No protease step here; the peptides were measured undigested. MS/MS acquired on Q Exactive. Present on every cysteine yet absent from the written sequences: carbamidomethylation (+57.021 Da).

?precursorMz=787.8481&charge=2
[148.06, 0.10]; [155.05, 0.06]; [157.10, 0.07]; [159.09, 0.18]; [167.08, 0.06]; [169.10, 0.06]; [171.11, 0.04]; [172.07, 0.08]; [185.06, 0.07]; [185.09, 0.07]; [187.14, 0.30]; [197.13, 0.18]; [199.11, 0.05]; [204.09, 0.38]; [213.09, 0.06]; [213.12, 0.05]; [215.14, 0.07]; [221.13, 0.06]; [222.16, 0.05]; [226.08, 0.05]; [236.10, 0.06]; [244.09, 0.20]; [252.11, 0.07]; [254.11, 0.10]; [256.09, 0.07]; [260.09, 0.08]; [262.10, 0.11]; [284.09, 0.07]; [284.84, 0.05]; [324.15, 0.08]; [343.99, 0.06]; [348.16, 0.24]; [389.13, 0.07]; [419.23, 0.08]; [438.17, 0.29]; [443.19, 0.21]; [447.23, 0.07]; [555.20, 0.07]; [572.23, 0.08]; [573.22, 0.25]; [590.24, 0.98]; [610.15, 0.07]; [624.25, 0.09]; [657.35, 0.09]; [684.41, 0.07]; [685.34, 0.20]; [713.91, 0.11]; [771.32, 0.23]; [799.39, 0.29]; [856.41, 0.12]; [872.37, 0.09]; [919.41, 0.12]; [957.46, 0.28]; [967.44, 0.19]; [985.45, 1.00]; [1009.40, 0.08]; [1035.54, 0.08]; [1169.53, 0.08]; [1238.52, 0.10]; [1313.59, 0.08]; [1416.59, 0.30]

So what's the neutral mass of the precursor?
1573.682 Da, the result of (m/z minus 1.00728) times 2.

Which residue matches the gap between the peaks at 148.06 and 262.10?
Delta = 114.04; match: asparagine (N) (residue mass 114.04).

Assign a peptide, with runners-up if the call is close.
ITFWHNGEPSSGNE, probability 99%

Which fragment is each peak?
148.06 is y1, 157.10 is int PS-CO, 159.09 is W immonium, 167.08 is int PS-H2O, 172.07 is int NG, 185.09 is int PS, 187.14 is a2, 197.13 is b2-H2O, 215.14 is b2, 244.09 is y2-H2O, 252.11 is int HN, 262.10 is y2, 324.15 is int WH, 389.13 is y4-NH3, 438.17 is int HNGE, 443.19 is int PSSGN, 572.23 is y6-H2O, 573.22 is y6-NH3, 590.24 is y6, 657.35 is a5, 685.34 is b5, 799.39 is b6, 856.41 is b7, 957.46 is a8, 967.44 is b8-H2O, 985.45 is b8, 1009.40 is y10-H2O, 1169.53 is b10, 1313.59 is b12

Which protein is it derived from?
C-type lectin domain family 4 member A (Clec4a, Q9QZ15, Mus musculus), residues 190 to 203 (not unique: other genes encoding it, 3).

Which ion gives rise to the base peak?
m/z 985.45 is identified as b8, representing the first 8 residues (ITFWHNGE), charge 1+.